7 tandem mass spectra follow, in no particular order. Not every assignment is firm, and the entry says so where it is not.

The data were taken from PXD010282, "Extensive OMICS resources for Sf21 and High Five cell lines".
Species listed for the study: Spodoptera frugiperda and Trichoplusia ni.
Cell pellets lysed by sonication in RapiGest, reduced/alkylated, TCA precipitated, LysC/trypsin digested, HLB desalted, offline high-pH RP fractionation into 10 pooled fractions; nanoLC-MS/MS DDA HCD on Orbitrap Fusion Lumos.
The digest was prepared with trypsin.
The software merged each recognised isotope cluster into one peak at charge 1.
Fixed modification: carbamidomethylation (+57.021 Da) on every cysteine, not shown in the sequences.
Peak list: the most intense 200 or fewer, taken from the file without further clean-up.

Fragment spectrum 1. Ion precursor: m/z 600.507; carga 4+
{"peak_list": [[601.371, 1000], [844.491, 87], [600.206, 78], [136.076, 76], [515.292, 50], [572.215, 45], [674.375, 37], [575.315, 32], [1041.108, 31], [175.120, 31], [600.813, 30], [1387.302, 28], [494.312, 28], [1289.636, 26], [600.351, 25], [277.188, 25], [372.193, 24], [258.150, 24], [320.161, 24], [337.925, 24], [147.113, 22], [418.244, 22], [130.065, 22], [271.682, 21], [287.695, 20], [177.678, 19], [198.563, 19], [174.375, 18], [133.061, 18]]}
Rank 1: unknown

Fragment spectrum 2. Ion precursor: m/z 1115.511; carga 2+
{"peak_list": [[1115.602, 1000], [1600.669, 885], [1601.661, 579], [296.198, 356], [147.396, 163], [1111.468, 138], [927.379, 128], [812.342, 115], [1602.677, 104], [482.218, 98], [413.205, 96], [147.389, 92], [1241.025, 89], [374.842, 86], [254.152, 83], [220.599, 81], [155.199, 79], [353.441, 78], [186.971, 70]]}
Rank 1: LTVVDTPGYGDAIDNTDCFR with an M+1 precursor - 0.90
Residues whose order the peaks leave open: L1-T6, P7-D11, A12-I13, N15-D17, C18-R20
Fragment matches:
| m/z | ion |
|---|---|
| 1600.67 | y14 |
| 1601.66 | y14 13C |
| 296.20 | b3-H2O |
| 1111.47 | y9 |
| 927.38 | y7 |
| 812.34 | y6 |
| 1602.68 | y14 13C2 |
| 482.22 | y3 |
| 413.21 | internal VDTP |

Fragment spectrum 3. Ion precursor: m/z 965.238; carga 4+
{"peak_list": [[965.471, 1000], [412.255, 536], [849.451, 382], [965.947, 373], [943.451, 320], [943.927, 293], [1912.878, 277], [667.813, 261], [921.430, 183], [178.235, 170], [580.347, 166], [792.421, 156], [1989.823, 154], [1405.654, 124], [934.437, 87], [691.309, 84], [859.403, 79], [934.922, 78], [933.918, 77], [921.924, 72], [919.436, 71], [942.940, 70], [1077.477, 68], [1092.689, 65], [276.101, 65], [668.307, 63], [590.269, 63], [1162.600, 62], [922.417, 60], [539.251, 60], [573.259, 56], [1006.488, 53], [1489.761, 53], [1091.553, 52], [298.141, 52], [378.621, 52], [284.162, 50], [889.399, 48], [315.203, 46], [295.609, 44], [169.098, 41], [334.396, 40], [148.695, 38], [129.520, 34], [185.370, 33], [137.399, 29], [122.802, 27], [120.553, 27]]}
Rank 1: M[Oxidation]QSQVTPAFAGEAAAAAPAPAEATLVDLAELGPDPAPPAK - 0.90
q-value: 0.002 | Residues whose order the peaks leave open: M1-Q2, S3-V5, P7-A8, F9-A14, A15-L25, V26-L28, E30-L31, P33-D34, P35-A36, P38-K40
Fragment matches:
| m/z | ion |
|---|---|
| 412.26 | y4 |
| 849.45 | y9 |
| 580.35 | y6 |
| 792.42 | y8 |
| 1405.65 | b14 |
| 691.31 | b6 |
| 859.40 | b8 |
| 276.10 | b2 |
| 590.27 | b5 |
| 1162.60 | y12 |
| 1489.76 | y15 |
| 1091.55 | y11 |
| 298.14 | internal PAE |
| 315.20 | y3 |

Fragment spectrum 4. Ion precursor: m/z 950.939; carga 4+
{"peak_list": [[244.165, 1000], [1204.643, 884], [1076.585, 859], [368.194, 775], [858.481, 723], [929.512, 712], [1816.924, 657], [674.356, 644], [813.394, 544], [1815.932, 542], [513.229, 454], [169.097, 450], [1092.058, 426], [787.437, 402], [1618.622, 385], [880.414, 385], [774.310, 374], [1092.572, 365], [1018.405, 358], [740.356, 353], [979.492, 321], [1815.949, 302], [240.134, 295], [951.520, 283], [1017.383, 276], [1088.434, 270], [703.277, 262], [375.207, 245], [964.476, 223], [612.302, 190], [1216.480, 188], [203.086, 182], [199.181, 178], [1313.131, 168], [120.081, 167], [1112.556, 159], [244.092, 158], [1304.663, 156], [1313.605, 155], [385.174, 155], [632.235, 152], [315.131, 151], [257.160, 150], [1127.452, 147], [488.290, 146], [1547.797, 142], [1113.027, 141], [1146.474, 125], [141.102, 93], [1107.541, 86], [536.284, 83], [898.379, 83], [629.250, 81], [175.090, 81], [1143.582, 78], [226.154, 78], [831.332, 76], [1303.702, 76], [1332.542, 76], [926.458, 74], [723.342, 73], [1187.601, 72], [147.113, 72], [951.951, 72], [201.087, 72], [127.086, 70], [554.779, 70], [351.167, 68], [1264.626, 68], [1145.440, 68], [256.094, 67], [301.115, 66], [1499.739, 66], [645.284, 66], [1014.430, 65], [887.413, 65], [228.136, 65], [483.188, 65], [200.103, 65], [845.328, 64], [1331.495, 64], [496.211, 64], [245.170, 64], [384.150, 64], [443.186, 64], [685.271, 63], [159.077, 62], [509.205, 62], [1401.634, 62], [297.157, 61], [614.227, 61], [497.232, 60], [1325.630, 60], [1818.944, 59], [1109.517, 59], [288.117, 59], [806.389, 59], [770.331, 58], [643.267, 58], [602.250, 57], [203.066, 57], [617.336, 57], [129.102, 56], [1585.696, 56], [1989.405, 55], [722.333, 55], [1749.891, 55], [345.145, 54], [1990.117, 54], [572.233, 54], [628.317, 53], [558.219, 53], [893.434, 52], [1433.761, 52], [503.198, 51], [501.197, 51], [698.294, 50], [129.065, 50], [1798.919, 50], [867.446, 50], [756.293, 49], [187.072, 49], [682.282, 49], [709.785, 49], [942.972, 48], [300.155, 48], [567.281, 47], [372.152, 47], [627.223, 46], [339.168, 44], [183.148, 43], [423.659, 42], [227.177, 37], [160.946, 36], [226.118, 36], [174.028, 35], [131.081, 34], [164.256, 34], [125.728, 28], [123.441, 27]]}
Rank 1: AMAGGDEAAGGEAGADSAEPAAQPATDQVQFAALGELMPK - 0.99
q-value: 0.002 | Residues whose order the peaks leave open: A1-M2, A3-D6, G11-E12, D16-E19, P20-Q23, P24-Q28
Fragment matches:
| m/z | ion |
|---|---|
| 244.17 | y2 |
| 1204.64 | y11 |
| 1076.59 | y10 |
| 368.19 | internal PAAQ |
| 858.48 | y8 |
| 929.51 | y9 |
| 1816.92 | y17 13C |
| 674.36 | y6 |
| 1815.93 | y17 |
| 513.23 | internal PATDQ |
| 169.10 | internal PA |
| 1092.06 | y21(2+) |
| 787.44 | y7 |
| 1618.62 | b19 |
| 774.31 | b9 |
| 240.13 | internal PAA |
| 1017.38 | b12 |
| 1088.43 | b13 |
| 703.28 | b8 |
| 375.21 | y3 |
| 612.30 | internal PATDQV |
| 1216.48 | b15 |
| 203.09 | b2 |
| 120.08 | imm. F |
| 244.09 | internal DQ |
| 385.17 | internal SAEP |
| 632.24 | b7 |
| 315.13 | internal AGGE |
| 1127.45 | b14-H2O |
| 488.29 | y4 |
| 141.10 | internal PA-CO |
| 536.28 | internal PAAQPA |
| 175.09 | a2 |
| 226.15 | y2-H2O |
| 831.33 | b10 |
| 1303.70 | y12 |
| 1187.60 | y11-NH3 |
| 147.11 | y1 |
| 201.09 | internal EA |
| 1145.44 | b14 |
| 301.12 | internal AGGD |
| 228.14 | internal QV |
| 200.10 | internal AQ |
| 245.17 | y2 13C |
| 685.27 | b8-H2O |
| 159.08 | internal SA |
| 297.16 | internal AQP |
| 614.23 | b7-H2O |
| 288.12 | internal SAE |
| 203.07 | internal DS |
| 617.34 | y5 |
| 129.10 | y1-H2O |
| 503.20 | b6 |
| 129.07 | internal AG |
| 1798.92 | y17-NH3 |
| 756.29 | b9-H2O |
| 187.07 | internal GE |
| 300.16 | internal LGE |
| 226.12 | internal QP |
| 131.08 | internal SA-CO |

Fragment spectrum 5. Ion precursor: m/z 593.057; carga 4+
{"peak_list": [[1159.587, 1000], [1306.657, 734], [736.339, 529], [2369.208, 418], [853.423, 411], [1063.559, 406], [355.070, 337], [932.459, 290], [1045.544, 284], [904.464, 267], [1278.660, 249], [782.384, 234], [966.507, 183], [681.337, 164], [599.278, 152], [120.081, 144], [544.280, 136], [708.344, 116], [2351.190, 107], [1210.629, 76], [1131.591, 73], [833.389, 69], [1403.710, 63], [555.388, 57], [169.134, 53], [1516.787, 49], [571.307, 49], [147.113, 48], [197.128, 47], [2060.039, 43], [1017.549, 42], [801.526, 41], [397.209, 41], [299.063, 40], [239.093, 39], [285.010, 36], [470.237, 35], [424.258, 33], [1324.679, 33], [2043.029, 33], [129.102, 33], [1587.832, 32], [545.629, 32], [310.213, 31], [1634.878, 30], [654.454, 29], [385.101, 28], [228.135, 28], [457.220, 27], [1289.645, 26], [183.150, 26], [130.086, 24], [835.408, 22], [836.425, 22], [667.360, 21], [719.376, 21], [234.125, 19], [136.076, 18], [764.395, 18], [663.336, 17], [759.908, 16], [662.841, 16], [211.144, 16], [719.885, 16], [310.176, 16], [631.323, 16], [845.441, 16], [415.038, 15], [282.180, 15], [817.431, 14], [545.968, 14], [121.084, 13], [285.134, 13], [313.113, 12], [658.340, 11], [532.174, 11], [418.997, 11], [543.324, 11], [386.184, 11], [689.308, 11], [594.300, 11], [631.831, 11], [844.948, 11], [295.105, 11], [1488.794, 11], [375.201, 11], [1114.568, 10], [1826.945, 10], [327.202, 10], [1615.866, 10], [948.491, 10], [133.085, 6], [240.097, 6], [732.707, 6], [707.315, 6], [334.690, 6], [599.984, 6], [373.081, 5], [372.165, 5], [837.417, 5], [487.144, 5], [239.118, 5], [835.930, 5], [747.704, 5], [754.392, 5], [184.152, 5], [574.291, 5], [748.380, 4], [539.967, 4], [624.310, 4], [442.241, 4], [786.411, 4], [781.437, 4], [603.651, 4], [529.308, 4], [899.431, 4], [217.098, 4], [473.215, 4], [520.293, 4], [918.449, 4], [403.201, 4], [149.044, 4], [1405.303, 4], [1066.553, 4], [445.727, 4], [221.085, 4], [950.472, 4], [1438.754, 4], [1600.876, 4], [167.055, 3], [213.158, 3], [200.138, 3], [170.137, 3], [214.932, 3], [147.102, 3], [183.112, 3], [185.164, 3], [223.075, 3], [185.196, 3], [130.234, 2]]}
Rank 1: unassigned

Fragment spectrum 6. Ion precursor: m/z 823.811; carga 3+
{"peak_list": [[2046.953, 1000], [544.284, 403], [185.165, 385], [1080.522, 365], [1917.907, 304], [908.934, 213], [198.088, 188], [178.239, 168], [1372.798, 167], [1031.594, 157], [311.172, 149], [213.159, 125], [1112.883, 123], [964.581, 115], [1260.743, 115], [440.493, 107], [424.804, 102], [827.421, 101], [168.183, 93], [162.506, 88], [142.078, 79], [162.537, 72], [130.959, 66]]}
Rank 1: IVSEITNLNLLEVSELSQVLKK - 0.60; alternatively something unlisted - 0.40
Fragment matches:
| m/z | ion |
|---|---|
| 185.17 | a2 |
| 1372.80 | y12 |
| 1031.59 | y9 |
| 213.16 | b2 |

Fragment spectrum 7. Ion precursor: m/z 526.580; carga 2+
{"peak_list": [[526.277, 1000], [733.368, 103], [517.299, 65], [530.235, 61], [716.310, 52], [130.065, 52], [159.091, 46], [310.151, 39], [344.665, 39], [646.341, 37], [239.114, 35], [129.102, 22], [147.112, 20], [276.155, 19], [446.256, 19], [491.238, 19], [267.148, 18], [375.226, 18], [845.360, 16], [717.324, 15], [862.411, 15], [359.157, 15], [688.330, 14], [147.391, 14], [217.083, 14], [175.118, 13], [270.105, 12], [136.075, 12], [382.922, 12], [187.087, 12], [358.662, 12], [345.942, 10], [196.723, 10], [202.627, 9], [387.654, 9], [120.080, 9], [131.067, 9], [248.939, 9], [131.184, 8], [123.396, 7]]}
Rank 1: unassigned